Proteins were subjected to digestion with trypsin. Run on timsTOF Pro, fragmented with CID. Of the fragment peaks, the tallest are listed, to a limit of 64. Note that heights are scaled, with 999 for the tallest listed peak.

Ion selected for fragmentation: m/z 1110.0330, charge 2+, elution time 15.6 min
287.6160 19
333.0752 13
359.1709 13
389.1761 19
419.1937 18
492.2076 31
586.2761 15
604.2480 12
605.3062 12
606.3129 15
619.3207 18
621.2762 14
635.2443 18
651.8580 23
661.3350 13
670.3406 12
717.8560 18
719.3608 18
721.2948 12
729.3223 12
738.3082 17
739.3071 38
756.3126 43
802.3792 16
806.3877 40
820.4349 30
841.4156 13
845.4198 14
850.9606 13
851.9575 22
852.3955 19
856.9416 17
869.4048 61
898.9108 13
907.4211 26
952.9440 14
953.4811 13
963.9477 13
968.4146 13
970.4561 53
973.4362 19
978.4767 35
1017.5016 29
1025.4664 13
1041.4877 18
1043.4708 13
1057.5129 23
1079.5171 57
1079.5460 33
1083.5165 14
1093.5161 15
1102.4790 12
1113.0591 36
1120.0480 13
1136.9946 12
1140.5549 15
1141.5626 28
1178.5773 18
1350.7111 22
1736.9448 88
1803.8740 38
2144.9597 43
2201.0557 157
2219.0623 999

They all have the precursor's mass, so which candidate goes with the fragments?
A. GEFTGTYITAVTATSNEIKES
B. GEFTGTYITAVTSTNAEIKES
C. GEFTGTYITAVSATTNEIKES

Final answer: A, GEFTGTYITAVTATSNEIKES.

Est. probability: 99%
Peak annotations: {"precursor": 2219.0623, "b8": 869.4048, "y10": 1079.5171, "b9": 970.4561, "b7": 756.3126, "y7": 806.3877, "y9": 978.4767, "b5": 492.2076, "y8": 907.4211, "b20++": 1057.5129, "b10": 1041.4877, "y6": 719.3608, "y11": 1178.5773, "b7-H2O": 738.3082, "b11": 1140.5549, "y5": 605.3062}